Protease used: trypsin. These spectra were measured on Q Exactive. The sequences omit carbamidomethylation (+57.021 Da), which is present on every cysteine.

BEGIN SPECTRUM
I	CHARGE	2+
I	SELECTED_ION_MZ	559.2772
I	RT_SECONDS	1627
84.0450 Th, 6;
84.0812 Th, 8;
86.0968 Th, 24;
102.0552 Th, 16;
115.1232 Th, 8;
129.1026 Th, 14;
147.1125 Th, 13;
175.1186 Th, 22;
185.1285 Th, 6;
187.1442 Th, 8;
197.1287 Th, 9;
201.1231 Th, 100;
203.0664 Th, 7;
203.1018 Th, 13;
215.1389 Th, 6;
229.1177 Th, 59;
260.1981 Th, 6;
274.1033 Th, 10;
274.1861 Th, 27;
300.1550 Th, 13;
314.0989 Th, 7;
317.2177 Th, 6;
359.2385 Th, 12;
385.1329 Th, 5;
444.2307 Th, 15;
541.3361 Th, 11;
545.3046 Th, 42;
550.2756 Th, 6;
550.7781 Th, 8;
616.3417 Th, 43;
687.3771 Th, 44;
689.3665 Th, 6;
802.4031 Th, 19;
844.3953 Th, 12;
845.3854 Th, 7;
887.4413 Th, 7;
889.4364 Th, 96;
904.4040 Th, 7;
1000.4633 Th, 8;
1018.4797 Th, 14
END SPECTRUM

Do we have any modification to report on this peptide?
No modifications to list.

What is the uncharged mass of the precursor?
1116.540 Da, where the mass equals 2 times (m/z − 1.00728).

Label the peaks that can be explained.
imm. E-H2O 84.0450
imm. L/I 86.0968
imm. E 102.0552
y1 175.1186
int(IA) 185.1285
a2 201.1231
int(SD) 203.0664
b2 229.1177
int(SDA) 274.1033
int(GEI) 300.1550
y3 359.2385
y5 545.3046
precursor-H2O(2+) 550.2756
precursor-H2O(2+) M+1 550.7781
y6 616.3417
y7 687.3771
y8 802.4031
y9 889.4364
y10-H2O 1000.4633
y10 1018.4797

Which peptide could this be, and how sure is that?
VESDAAGEIAR
Assignment confidence: 99%
Lower-ranked matches: none close

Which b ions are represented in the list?
b2.

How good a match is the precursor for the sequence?
The calculated m/z comes out at 559.2778, for an error of -1.1 ppm.